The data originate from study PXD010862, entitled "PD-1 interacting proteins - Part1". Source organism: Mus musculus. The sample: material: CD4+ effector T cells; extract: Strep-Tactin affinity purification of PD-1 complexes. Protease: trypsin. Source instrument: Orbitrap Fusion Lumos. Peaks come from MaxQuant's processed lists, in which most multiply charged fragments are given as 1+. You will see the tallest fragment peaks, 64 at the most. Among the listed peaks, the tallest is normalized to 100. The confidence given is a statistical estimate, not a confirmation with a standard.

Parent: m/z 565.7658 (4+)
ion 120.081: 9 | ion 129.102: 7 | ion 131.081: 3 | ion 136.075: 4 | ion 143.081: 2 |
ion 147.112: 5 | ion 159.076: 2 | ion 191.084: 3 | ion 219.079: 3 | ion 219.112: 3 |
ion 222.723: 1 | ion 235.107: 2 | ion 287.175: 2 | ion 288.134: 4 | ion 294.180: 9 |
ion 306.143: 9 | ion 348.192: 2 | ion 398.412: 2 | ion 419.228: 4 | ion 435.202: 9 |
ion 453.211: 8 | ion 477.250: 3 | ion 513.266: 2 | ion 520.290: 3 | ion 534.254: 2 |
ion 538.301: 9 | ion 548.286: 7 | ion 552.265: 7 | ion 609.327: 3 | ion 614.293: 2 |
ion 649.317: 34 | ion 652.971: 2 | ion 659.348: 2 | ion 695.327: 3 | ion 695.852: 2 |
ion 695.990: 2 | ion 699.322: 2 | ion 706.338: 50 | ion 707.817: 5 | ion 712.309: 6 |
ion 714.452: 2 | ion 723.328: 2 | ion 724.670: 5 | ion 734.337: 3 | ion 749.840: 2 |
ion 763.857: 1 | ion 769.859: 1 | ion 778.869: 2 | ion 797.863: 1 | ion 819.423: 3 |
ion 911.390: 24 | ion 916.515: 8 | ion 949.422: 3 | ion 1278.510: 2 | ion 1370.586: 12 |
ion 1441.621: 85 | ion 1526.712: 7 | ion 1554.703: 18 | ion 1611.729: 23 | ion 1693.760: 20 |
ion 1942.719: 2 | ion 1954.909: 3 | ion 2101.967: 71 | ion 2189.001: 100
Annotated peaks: immonium F = 120.081 | y1-H2O = 129.102 | a2 = 131.081 | y1 = 147.112 | b2 = 159.076 | SF internal = 235.107 | b3-H2O = 288.134 | y2 = 294.180 | b3 = 306.143 | y4-H2O = 534.254 | y4 = 552.265 | y16^3 = 614.293 | y5 = 649.317 | y6 = 706.338 | b13-H2O^2 = 712.309 | y14-H2O^2 = 769.859 | y14^2 = 778.869 | y7 = 819.423 | b12 = 1370.586 | b13 = 1441.621 | a14 = 1526.712 | b14 = 1554.703 | b15 = 1611.729 | y17 = 1954.909 | y18 = 2101.967 | y19 = 2189.001
Call: ASFNHFDKDH[Carbamidomethyl]GGALGPEEFK (prob. 0.35); ASFNHFDK[Carbamidomethyl]DHGGALGPEEFK (prob. 0.20); ASFNHFD[Carbamidomethyl]KDHGGALGPEEFK (prob. 0.05); ASFNHFDKD[Carbamidomethyl]HGGALGPEEFK (prob. 0.05); another sequence or form (prob. 0.35)
These differ only in where the modification sits.